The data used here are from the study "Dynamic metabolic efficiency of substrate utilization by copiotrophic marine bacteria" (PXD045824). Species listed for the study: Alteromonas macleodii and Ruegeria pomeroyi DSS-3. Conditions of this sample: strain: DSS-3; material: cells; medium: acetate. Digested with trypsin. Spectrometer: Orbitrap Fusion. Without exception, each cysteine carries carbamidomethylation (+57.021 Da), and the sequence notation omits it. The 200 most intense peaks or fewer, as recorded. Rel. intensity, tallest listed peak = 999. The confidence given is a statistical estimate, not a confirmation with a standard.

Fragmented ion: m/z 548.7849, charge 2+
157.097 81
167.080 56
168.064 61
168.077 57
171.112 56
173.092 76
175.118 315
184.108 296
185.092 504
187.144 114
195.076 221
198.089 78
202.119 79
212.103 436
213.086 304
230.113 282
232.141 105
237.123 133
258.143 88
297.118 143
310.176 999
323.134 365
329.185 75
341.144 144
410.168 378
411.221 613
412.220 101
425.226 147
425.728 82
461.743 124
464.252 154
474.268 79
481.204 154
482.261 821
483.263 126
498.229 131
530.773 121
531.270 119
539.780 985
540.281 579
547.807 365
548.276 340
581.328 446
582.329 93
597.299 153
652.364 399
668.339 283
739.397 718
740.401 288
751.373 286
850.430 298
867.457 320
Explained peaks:
310.176 → y2 +YK
411.221 → y3 +T
482.261 → y4 +A
581.328 → y5 +V
652.364 → y6 +A
739.397 → y7 +S
867.457 → y8 +Q
230.113 → b2 +QT
464.252 → y4-H2O
850.430 → y8-NH3
425.226 → y8-H2O(2+)
212.103 → b2-H2O
213.086 → b2-NH3
341.144 → b3-NH3
498.229 → b5-H2O
597.299 → b6-H2O
668.339 → b7-H2O
202.119 → a2
539.780 → parent-H2O(2+)
171.112 → int AV
173.092 → int AT
258.143 → int SAV
425.728 → y8-H2O(2+) 13C
483.263 → y4 13C
540.281 → parent-H2O(2+) 13C
582.329 → y5 13C
740.401 → y7 13C
Best hit: QTQSAVATYK
Probability: 0.99
Modifications: none; Cleavages seen: 7 of 9; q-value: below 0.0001; Protein match: Peptidase, M48 family (SPO2590, Q5LQA3); Position in protein: 324-333; Species: Ruegeria pomeroyi; Residues the ladder does not order: Q1-T2, Y9-K10